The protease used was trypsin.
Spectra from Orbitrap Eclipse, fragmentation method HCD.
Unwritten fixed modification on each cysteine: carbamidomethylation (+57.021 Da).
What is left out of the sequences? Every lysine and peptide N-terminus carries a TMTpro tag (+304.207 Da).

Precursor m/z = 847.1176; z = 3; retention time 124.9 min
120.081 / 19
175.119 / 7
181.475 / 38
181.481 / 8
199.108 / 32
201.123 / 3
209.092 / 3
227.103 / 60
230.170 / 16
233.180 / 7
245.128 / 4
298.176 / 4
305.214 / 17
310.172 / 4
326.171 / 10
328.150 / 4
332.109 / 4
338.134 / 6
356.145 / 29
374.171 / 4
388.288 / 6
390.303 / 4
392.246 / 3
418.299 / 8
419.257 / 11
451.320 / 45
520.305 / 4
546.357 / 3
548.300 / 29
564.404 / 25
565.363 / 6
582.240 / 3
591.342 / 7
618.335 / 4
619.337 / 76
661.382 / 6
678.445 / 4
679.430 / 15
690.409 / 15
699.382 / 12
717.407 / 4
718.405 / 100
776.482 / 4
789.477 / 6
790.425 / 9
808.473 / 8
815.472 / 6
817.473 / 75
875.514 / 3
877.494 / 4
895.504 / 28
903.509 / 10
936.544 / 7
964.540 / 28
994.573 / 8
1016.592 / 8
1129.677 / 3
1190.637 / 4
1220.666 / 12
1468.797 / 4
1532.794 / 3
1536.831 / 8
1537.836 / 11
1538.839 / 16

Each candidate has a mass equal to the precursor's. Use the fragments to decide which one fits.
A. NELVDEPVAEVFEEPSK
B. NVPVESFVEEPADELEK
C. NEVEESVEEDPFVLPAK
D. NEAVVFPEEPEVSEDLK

(D)
b and y ions that find a matching peak: 4 for A, 2 for B, 3 for C and 14 for D.

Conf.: very high
Ions assigned: 120.081 (imm F), 199.108 (internal PE-CO), 209.092 (internal PE-H2O), 227.103 (internal PE), 245.128 (internal FP), 305.214 (whole tag), 326.171 (internal PEV), 332.109 (internal SED), 338.134 (internal PEE-H2O), 356.145 (internal PEE), 374.171 (internal FPE), 419.257 (b1), 451.320 (y1), 520.305 (a2), 548.300 (b2), 564.404 (y2), 582.240 (internal PEEPE), 591.342 (a3), 619.337 (b3), 679.430 (y3), 690.409 (a4), 718.405 (b4), 789.477 (a5), 808.473 (y4), 817.473 (b5), 877.494 (y5-H2O), 895.504 (y5), 936.544 (a6), 964.540 (b6), 994.573 (y6), 1190.637 (b8), 1220.666 (y8)